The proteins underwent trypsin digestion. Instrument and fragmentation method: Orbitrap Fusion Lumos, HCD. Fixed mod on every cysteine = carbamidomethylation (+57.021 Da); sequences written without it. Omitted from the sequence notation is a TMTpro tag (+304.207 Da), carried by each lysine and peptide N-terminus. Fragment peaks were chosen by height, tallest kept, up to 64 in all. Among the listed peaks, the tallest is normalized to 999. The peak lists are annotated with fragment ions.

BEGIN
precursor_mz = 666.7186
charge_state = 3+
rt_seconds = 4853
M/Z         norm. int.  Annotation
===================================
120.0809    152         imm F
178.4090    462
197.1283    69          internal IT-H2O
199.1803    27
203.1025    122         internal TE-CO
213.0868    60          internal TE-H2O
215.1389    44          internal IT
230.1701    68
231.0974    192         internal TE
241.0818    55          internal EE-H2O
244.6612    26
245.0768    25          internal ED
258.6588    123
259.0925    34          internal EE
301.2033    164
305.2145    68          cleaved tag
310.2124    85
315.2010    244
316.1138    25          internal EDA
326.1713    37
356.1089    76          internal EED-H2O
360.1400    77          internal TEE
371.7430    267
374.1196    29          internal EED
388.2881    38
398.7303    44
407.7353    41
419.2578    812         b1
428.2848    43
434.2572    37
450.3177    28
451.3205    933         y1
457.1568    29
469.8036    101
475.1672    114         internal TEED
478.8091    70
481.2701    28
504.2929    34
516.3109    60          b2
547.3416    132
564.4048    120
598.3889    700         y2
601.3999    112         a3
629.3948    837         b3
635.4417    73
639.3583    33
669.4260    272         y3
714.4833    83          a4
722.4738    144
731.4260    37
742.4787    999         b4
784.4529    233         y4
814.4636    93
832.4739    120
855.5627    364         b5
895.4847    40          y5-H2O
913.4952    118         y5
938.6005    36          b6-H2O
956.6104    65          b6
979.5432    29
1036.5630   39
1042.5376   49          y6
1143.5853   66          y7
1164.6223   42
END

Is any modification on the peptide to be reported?
No modification to report.

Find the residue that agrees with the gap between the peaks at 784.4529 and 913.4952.
A gap of 129.0423 fits glutamate (E), residue mass 129.0426.

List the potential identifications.
#1 NPLLITEEDAFK	0.99

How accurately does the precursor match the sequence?
Error in ppm: +0.5 (calculated m/z 666.7183).

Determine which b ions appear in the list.
b1, b2, b3, b4, b5 and b6.

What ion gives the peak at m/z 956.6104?
You are looking at b6 at m/z 956.6104, which corresponds to the first 6 residues (NPLLIT), charge 1+.